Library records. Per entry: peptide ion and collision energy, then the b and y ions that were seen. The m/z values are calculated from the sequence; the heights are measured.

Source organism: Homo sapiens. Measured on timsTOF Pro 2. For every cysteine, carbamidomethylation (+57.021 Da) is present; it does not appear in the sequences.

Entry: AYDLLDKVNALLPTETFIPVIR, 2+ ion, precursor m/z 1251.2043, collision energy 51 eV
mass_to_charge: 463.219; h: 1.00; annotation: b4 / mass_to_charge: 484.324; h: 0.40; annotation: y4 / mass_to_charge: 1075.615; h: 0.13; annotation: y9
mass_to_charge: 1172.667; h: 0.43; annotation: y10 / mass_to_charge: 1216.657; h: 0.11; annotation: b11 / mass_to_charge: 1285.751; h: 0.29; annotation: y11

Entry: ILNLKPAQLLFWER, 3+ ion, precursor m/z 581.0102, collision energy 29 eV
mass_to_charge: 304.162; h: 0.54; annotation: y2 / mass_to_charge: 341.218; h: 0.15; annotation: b3 / mass_to_charge: 375.700; h: 0.54; annotation: y5++
mass_to_charge: 439.777; h: 0.54; annotation: b8++ / mass_to_charge: 454.302; h: 0.17; annotation: b4 / mass_to_charge: 490.241; h: 0.22; annotation: y3
mass_to_charge: 496.319; h: 0.07; annotation: b9++ / mass_to_charge: 580.317; h: 0.23; annotation: y9++ / mass_to_charge: 582.397; h: 0.13; annotation: b5
mass_to_charge: 637.309; h: 1.00; annotation: y4 / mass_to_charge: 644.364; h: 0.36; annotation: y10++ / mass_to_charge: 750.393; h: 0.37; annotation: y5
mass_to_charge: 750.487; h: 0.16; annotation: b7 / mass_to_charge: 757.928; h: 0.45; annotation: y12++ / mass_to_charge: 863.477; h: 0.06; annotation: y6
mass_to_charge: 878.546; h: 0.22; annotation: b8 / mass_to_charge: 991.536; h: 0.06; annotation: y7 / mass_to_charge: 991.630; h: 0.11; annotation: b9
mass_to_charge: 1159.626; h: 0.07; annotation: y9 / mass_to_charge: 1287.721; h: 0.23; annotation: y10

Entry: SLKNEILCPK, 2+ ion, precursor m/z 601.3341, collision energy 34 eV
mass_to_charge: 244.166; h: 0.52; annotation: y2 / mass_to_charge: 404.196; h: 0.48; annotation: y3 / mass_to_charge: 517.280; h: 0.58; annotation: y4
mass_to_charge: 572.304; h: 0.44; annotation: b5 / mass_to_charge: 630.364; h: 1.00; annotation: y5 / mass_to_charge: 759.407; h: 0.84; annotation: y6
mass_to_charge: 873.450; h: 0.12; annotation: y7 / mass_to_charge: 1001.545; h: 0.60; annotation: y8

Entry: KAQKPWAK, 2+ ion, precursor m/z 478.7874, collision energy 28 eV
mass_to_charge: 328.198; h: 0.21; annotation: b3 / mass_to_charge: 404.229; h: 0.40; annotation: y3 / mass_to_charge: 456.293; h: 0.42; annotation: b4
mass_to_charge: 501.282; h: 1.00; annotation: y4 / mass_to_charge: 553.346; h: 0.29; annotation: b5 / mass_to_charge: 629.377; h: 0.48; annotation: y5
mass_to_charge: 739.425; h: 0.08; annotation: b6 / mass_to_charge: 757.436; h: 0.53; annotation: y6 / mass_to_charge: 810.462; h: 0.22; annotation: b7
mass_to_charge: 828.473; h: 0.87; annotation: y7

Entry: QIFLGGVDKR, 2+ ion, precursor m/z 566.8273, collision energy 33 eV
mass_to_charge: 242.150; h: 0.26; annotation: b2 / mass_to_charge: 303.214; h: 0.74; annotation: y2 / mass_to_charge: 389.218; h: 0.10; annotation: b3
mass_to_charge: 418.241; h: 0.12; annotation: y3 / mass_to_charge: 502.302; h: 0.08; annotation: b4 / mass_to_charge: 517.309; h: 0.02; annotation: y4
mass_to_charge: 559.324; h: 0.05; annotation: b5 / mass_to_charge: 574.331; h: 0.17; annotation: y5 / mass_to_charge: 616.345; h: 0.13; annotation: b6
mass_to_charge: 631.352; h: 1.00; annotation: y6 / mass_to_charge: 744.436; h: 0.31; annotation: y7 / mass_to_charge: 891.505; h: 0.24; annotation: y8
mass_to_charge: 1004.589; h: 0.17; annotation: y9

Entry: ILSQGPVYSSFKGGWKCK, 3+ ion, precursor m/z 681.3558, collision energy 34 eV
mass_to_charge: 227.175; h: 0.45; annotation: b2 / mass_to_charge: 549.282; h: 0.91; annotation: y9++ / mass_to_charge: 596.340; h: 1.00; annotation: b6
mass_to_charge: 674.329; h: 0.40; annotation: y11++ / mass_to_charge: 772.390; h: 0.73; annotation: y13++ / mass_to_charge: 908.446; h: 0.30; annotation: y16++
mass_to_charge: 964.988; h: 0.70; annotation: y17++ / mass_to_charge: 1446.720; h: 0.70; annotation: y12

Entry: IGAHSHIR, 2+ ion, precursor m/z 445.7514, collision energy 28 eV
mass_to_charge: 242.150; h: 0.27; annotation: b3 / mass_to_charge: 288.203; h: 0.08; annotation: y2 / mass_to_charge: 425.262; h: 0.66; annotation: y3
mass_to_charge: 466.241; h: 0.03; annotation: b5 / mass_to_charge: 512.294; h: 1.00; annotation: y4 / mass_to_charge: 603.300; h: 0.08; annotation: b6
mass_to_charge: 649.353; h: 0.35; annotation: y5 / mass_to_charge: 720.390; h: 0.20; annotation: y6 / mass_to_charge: 777.411; h: 0.31; annotation: y7

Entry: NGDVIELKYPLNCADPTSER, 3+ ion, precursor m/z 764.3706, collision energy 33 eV
mass_to_charge: 287.099; h: 1.00; annotation: b3 / mass_to_charge: 386.167; h: 0.34; annotation: b4 / mass_to_charge: 589.294; h: 0.94; annotation: y5
mass_to_charge: 628.294; h: 0.28; annotation: b6 / mass_to_charge: 630.288; h: 0.13; annotation: y11++ / mass_to_charge: 704.321; h: 0.71; annotation: y6
mass_to_charge: 741.378; h: 0.47; annotation: b7 / mass_to_charge: 775.867; h: 0.12; annotation: y13++ / mass_to_charge: 832.409; h: 0.53; annotation: y14++
mass_to_charge: 896.930; h: 0.28; annotation: y15++ / mass_to_charge: 953.472; h: 0.31; annotation: y16++ / mass_to_charge: 1003.007; h: 0.31; annotation: y17++
mass_to_charge: 1259.568; h: 0.82; annotation: y11

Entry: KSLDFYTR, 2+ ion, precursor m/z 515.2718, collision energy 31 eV
mass_to_charge: 216.134; h: 0.36; annotation: b2 / mass_to_charge: 329.218; h: 0.14; annotation: b3 / mass_to_charge: 439.230; h: 0.57; annotation: y3
mass_to_charge: 586.298; h: 1.00; annotation: y4 / mass_to_charge: 591.314; h: 0.28; annotation: b5 / mass_to_charge: 701.325; h: 0.41; annotation: y5
mass_to_charge: 814.409; h: 0.42; annotation: y6 / mass_to_charge: 901.441; h: 0.76; annotation: y7

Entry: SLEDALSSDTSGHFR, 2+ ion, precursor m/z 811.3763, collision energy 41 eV
mass_to_charge: 322.187; h: 0.33; annotation: y2 / mass_to_charge: 330.166; h: 0.05; annotation: b3 / mass_to_charge: 445.193; h: 0.38; annotation: b4
mass_to_charge: 459.246; h: 0.14; annotation: y3 / mass_to_charge: 516.230; h: 0.71; annotation: b5 / mass_to_charge: 516.268; h: 0.09; annotation: y4
mass_to_charge: 603.300; h: 0.18; annotation: y5 / mass_to_charge: 629.314; h: 0.16; annotation: b6 / mass_to_charge: 704.347; h: 0.38; annotation: y6
mass_to_charge: 716.346; h: 0.12; annotation: b7 / mass_to_charge: 803.378; h: 0.12; annotation: b8 / mass_to_charge: 819.374; h: 0.25; annotation: y7
mass_to_charge: 906.406; h: 0.52; annotation: y8 / mass_to_charge: 993.438; h: 1.00; annotation: y9 / mass_to_charge: 1106.485; h: 0.06; annotation: b11
mass_to_charge: 1106.522; h: 0.54; annotation: y10 / mass_to_charge: 1177.560; h: 0.25; annotation: y11 / mass_to_charge: 1292.587; h: 0.21; annotation: y12
mass_to_charge: 1421.629; h: 0.12; annotation: y13 / mass_to_charge: 1447.634; h: 0.06; annotation: b14

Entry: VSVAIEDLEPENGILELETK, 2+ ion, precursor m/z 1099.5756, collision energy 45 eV
mass_to_charge: 357.213; h: 0.34; annotation: b4 / mass_to_charge: 377.203; h: 0.76; annotation: y3 / mass_to_charge: 470.297; h: 0.32; annotation: b5
mass_to_charge: 490.287; h: 0.07; annotation: y4 / mass_to_charge: 599.340; h: 0.07; annotation: b6 / mass_to_charge: 619.330; h: 0.34; annotation: y5
mass_to_charge: 714.367; h: 1.00; annotation: b7 / mass_to_charge: 732.414; h: 0.38; annotation: y6 / mass_to_charge: 827.451; h: 0.46; annotation: b8
mass_to_charge: 902.519; h: 0.07; annotation: y8 / mass_to_charge: 956.494; h: 0.40; annotation: b9 / mass_to_charge: 1016.562; h: 0.16; annotation: y9
mass_to_charge: 1145.605; h: 0.34; annotation: y10 / mass_to_charge: 1182.589; h: 0.42; annotation: b11 / mass_to_charge: 1242.658; h: 0.84; annotation: y11
mass_to_charge: 1371.700; h: 0.38; annotation: y12 / mass_to_charge: 1484.784; h: 0.32; annotation: y13 / mass_to_charge: 1599.811; h: 0.08; annotation: y14

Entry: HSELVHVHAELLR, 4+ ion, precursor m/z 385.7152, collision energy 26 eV
mass_to_charge: 352.180; h: 0.69; annotation: b6++ / mass_to_charge: 354.141; h: 0.15; annotation: b3 / mass_to_charge: 369.716; h: 0.35; annotation: y6++
mass_to_charge: 401.287; h: 0.15; annotation: y3 / mass_to_charge: 467.225; h: 1.00; annotation: b4 / mass_to_charge: 530.330; h: 0.57; annotation: y4
mass_to_charge: 566.293; h: 0.61; annotation: b5 / mass_to_charge: 601.367; h: 0.14; annotation: y5 / mass_to_charge: 703.352; h: 0.34; annotation: b6
mass_to_charge: 738.426; h: 0.77; annotation: y6 / mass_to_charge: 837.494; h: 0.16; annotation: y7

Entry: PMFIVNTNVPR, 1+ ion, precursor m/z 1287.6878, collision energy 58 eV
mass_to_charge: 376.169; h: 0.83; annotation: b3 / mass_to_charge: 485.283; h: 0.75; annotation: y4 / mass_to_charge: 489.253; h: 0.75; annotation: b4
mass_to_charge: 588.321; h: 0.45; annotation: b5 / mass_to_charge: 700.374; h: 0.17; annotation: y6 / mass_to_charge: 917.455; h: 0.47; annotation: b8
mass_to_charge: 1016.523; h: 1.00; annotation: b9

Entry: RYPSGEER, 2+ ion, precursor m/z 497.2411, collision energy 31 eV
mass_to_charge: 304.162; h: 0.10; annotation: y2 / mass_to_charge: 320.172; h: 0.61; annotation: b2 / mass_to_charge: 490.226; h: 0.59; annotation: y4
mass_to_charge: 561.278; h: 0.41; annotation: b5 / mass_to_charge: 577.258; h: 0.18; annotation: y5 / mass_to_charge: 674.310; h: 0.61; annotation: y6
mass_to_charge: 690.321; h: 1.00; annotation: b6 / mass_to_charge: 819.363; h: 0.45; annotation: b7 / mass_to_charge: 837.374; h: 0.09; annotation: y7